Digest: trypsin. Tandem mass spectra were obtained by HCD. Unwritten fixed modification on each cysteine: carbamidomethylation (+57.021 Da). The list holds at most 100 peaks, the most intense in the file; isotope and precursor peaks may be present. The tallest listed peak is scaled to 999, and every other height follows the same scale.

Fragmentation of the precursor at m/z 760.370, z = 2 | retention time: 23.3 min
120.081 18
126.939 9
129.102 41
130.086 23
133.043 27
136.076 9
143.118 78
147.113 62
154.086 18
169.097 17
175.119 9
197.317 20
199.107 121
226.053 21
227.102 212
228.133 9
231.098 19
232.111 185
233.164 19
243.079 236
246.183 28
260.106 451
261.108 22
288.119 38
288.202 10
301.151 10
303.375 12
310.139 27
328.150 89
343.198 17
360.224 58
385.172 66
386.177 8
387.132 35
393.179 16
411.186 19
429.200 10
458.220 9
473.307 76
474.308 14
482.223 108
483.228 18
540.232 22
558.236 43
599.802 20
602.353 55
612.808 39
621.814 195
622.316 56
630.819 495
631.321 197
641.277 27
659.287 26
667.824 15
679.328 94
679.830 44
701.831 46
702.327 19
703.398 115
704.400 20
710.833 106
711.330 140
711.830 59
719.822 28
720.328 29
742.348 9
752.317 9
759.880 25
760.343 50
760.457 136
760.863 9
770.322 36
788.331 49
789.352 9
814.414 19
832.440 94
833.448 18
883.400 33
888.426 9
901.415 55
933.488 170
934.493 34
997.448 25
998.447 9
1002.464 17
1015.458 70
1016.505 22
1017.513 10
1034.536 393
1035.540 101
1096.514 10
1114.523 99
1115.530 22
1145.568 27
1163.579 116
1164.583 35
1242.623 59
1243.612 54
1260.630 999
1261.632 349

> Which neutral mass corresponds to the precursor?
1518.725 Da, from (m/z − 1.00728) × 2.

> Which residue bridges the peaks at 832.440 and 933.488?
Gap 101.048: threonine (T), residue mass 101.048.

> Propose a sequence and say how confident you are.
VCPETTETELNVK - near certain

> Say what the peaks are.
y1 147.11 | y2 246.18 | y3 360.22 | y4 473.31 | y5 602.35 | y6 703.40 | y7 832.44 | y8 933.49 | y9 1034.54 | y10 1163.58 | y11 1260.63 | y11++ 630.82 | y12++ 710.83 | b2 260.11 | y1-H2O 129.10 | y1-NH3 130.09 | y3-NH3 343.20 | y10-H2O 1145.57 | y11-H2O 1242.62 | y11-H2O++ 621.81 | y12-H2O++ 701.83 | a2 232.11 | int(PE-CO) 199.11 | int(PE) 227.10 | int(LN) 228.13 | int(ET) 231.10 | int(PET-H2O) 310.14 | int(PET) 328.15 | int(CPE) 387.13 | int(PETT) 429.20 | int(PETTE) 558.24 | int(PETTET) 659.29 | imm(C(cam)) 133.04 | b2 isotope 261.11 | y4 isotope 474.31 | y11-H2O++ isotope 622.32 | y11++ isotope 631.32 | y12-H2O++ isotope 702.33 | y6 isotope 704.40 | y12++ isotope 711.33 | y12++ 2nd isotope 711.83 | y7 isotope 833.45 | y8 isotope 934.49 | y9 isotope 1035.54 | y10 isotope 1164.58 | y11 isotope 1261.63

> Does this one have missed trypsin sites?
No site was missed.